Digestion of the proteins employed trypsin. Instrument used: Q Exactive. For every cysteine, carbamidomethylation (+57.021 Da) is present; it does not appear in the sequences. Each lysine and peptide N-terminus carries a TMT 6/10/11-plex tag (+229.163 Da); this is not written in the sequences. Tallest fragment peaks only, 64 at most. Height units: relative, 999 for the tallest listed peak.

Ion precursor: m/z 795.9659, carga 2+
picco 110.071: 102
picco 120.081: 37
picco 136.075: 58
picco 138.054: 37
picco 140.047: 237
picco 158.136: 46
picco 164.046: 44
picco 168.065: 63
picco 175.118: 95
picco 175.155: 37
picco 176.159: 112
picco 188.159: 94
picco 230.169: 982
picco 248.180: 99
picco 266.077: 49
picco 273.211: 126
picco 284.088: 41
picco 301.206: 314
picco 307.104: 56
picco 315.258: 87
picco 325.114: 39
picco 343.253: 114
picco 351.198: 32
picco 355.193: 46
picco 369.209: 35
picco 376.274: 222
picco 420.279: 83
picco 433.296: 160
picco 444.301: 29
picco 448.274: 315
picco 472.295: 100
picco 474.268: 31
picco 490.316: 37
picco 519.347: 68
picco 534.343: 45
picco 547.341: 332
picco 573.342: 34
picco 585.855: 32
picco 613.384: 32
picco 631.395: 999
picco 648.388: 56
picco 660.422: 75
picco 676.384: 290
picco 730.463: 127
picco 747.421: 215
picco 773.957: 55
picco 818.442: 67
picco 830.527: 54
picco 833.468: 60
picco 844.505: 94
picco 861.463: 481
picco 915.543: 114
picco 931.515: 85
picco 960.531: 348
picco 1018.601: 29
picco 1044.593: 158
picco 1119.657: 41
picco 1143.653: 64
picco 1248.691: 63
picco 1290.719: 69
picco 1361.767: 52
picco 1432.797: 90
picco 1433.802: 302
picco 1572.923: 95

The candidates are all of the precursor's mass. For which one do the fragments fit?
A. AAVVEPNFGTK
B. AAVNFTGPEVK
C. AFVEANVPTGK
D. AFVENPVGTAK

C - AFVEANVPTGK.

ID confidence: almost certain
Interpreted peaks:
| m/z | ion |
|---|---|
| 376.27 | y1 |
| 433.30 | y2 |
| 534.34 | y3 |
| 631.40 | y4 |
| 730.46 | y5 |
| 844.51 | y6 |
| 915.54 | y7 |
| 1044.59 | y8 |
| 1143.65 | y9 |
| 1290.72 | y10 |
| 301.21 | b1 |
| 448.27 | b2 |
| 547.34 | b3 |
| 676.38 | b4 |
| 747.42 | b5 |
| 861.46 | b6 |
| 960.53 | b7 |
| 613.38 | y4-H2O |
| 273.21 | a1 |
| 420.28 | a2 |
| 519.35 | a3 |
| 648.39 | a4 |
| 833.47 | a6 |
| 120.08 | Imm-F |
| 230.17 | intact tag |